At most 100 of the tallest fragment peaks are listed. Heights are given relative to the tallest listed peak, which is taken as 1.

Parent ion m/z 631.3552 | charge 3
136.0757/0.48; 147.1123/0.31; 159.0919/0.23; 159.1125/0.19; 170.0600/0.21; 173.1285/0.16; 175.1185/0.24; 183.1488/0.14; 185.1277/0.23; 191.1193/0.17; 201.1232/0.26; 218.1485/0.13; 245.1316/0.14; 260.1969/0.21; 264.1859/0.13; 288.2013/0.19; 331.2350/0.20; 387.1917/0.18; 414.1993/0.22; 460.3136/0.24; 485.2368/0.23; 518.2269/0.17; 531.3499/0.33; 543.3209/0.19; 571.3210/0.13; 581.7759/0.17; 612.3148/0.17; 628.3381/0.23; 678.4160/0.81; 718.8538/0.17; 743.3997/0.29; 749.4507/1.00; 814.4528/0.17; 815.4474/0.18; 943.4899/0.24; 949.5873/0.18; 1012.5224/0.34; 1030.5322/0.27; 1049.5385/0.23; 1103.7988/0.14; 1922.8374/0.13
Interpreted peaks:
| m/z | ion |
|---|---|
| 749.4507 | y7 |
| 678.4160 | y6 |
| 1012.5224 | b9-H2O |
| 531.3499 | y5 |
| 147.1123 | y1 |
| 743.3997 | b6 |
| 1030.5322 | b9 |
| 201.1232 | SL internal |
| 460.3136 | y4 |
| 943.4899 | b8 |
| 159.0919 | imm(W) |
| 185.1277 | LA internal |
| 260.1969 | y2 |
| 949.5873 | y9 |
| 814.4528 | b7 |
| 612.3148 | b5-H2O |
| 173.1285 | SL-CO internal |
Top candidate: KVEWSLAESLAFASILK
Assignment confidence: very strong
Alternative assignments: -
PTMs: none
Chemical formula: C89H142N20O25
Theoretical neutral mass: 1891.0455 Da
Precursor mass error: -0.9 ppm
Share of listed intensity explained: 54%
Bond coverage: 10 of 16
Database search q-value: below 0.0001
Residues the ladder does not order: K1-L6, S14-I15

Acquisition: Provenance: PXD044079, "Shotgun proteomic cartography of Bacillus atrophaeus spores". Species of origin: Bacillus atrophaeus ATCC 9372. The sample: strain: ATCC 9372; material: spores; extract: SDS-PAGE single band, trypsin digest. The peptides result from digestion with trypsin. These spectra were measured on Q Exactive HF.